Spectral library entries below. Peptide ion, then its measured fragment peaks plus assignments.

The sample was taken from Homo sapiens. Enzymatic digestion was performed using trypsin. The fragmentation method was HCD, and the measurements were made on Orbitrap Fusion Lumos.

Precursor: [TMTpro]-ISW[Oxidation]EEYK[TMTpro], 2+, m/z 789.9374
141.102 -> 7.9
169.097 -> 7.2
178.243 -> 14.5
183.112 -> 6.4
230.170 -> 41.4
233.180 -> 12.7
289.096 -> 13.3
290.080 -> 7.4
305.214 -> 35.7 "tag ion"
376.251 -> 16.0
388.288 -> 13.5
390.303 -> 27.1 "a(1)"
392.766 -> 25.7
401.771 -> 11.1
418.139 -> 10.1
418.298 -> 63.2 "b(1)"
419.257 -> 6.4
428.284 -> 22.2
431.751 -> 24.7
434.256 -> 6.2
451.320 -> 72.0 "y(1)"
489.336 -> 31.3
505.330 -> 9.3 "b(2)"
548.372 -> 20.7
565.362 -> 35.5
602.419 -> 63.2
614.382 -> 26.3 "y(2)"
624.850 -> 9.7
694.405 -> 28.4
701.488 -> 57.1
743.425 -> 16.9 "y(3)"
757.911 -> 20.7
758.408 -> 25.6
765.442 -> 21.5
780.930 -> 16.3 "parent-H2O 2+"
784.525 -> 14.2
802.535 -> 37.9
836.445 -> 24.4 "b(4)"
844.484 -> 10.0
845.470 -> 6.5
855.560 -> 15.2
862.495 -> 100.0
872.468 -> 15.8 "y(4)"
873.572 -> 18.5
937.493 -> 8.5 "a(5)"
942.592 -> 11.1
960.604 -> 14.5
965.490 -> 34.6 "b(5)"
973.531 -> 7.7
1074.540 -> 10.0 "y(5)"
1088.664 -> 6.8
1100.559 -> 9.5 "a(6)"
1128.552 -> 24.3 "b(6)"
1161.573 -> 66.2 "y(6)"
1274.657 -> 13.3
1349.701 -> 21.3
1377.736 -> 6.6
1406.715 -> 7.2
1417.728 -> 41.4
1418.724 -> 54.7
1420.737 -> 21.5
1421.738 -> 44.0
1422.742 -> 54.2
1423.746 -> 86.7
Reliability: 90%